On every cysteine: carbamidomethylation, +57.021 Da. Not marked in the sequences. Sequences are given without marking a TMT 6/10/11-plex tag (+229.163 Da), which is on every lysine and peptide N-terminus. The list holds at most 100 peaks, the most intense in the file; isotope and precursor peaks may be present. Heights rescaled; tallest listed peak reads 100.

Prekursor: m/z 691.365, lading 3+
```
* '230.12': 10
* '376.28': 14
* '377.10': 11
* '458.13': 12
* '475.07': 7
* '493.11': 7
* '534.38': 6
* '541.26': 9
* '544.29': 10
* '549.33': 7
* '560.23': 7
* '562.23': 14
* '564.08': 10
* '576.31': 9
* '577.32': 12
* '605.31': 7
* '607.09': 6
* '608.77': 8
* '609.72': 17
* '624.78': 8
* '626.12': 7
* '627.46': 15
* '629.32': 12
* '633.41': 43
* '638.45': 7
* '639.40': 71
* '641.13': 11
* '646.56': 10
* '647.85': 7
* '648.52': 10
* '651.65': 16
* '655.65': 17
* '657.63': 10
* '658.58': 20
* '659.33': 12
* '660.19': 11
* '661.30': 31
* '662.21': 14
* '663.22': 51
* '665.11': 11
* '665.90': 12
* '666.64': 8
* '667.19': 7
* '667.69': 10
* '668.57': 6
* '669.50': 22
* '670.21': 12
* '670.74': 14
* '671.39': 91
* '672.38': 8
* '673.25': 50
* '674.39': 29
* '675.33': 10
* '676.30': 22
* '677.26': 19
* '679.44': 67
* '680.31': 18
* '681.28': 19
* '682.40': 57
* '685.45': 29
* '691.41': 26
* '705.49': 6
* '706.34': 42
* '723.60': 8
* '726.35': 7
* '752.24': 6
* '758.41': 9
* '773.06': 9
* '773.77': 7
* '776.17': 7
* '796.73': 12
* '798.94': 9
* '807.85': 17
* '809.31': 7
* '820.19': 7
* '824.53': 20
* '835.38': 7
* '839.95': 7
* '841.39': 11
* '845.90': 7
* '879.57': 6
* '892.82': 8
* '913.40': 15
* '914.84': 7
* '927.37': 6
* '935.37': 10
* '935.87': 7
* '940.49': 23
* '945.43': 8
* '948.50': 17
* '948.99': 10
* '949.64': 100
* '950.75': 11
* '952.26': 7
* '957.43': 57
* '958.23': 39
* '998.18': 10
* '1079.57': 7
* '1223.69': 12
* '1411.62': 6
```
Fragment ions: [(661.30, "y3 +KER"), (807.85, "y11 2+"), (945.43, "b6"), (605.31, "b8 2+ +E(+21.98)L"), (1411.62, "b10 +SD"), (706.34, "b10 2+"), (949.64, "b12 2+ +KE"), (758.41, "y4-H2O"), (1079.57, "b7-NH3"), (940.49, "b12-H2O 2+"), (662.21, "y3 M+1")]
Assignment: LDMLNEELSDKER and a sodium ion in place of a proton (+21.982 Da), position not fixed by the fragments
Posterior probability: 90%
Protein match: Chaperone protein ClpB (clpB, P63285); Protein positions: 441-453; Precursor neutral mass: 2071.073 Da

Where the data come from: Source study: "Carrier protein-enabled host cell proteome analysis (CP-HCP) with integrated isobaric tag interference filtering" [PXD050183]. The sample comes from Escherichia coli. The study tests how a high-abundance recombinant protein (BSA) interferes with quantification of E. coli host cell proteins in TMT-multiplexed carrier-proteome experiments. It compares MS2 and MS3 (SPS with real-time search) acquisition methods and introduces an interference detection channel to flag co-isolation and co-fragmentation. Sample conditions: strain: DH5-alpha; material: cell lysate digest; medium: LB broth. The peptides result from digestion with trypsin. Tandem mass spectra were obtained on Orbitrap Fusion by means of CID fragmentation. Fragment m/z values are accurate only to about 0.5.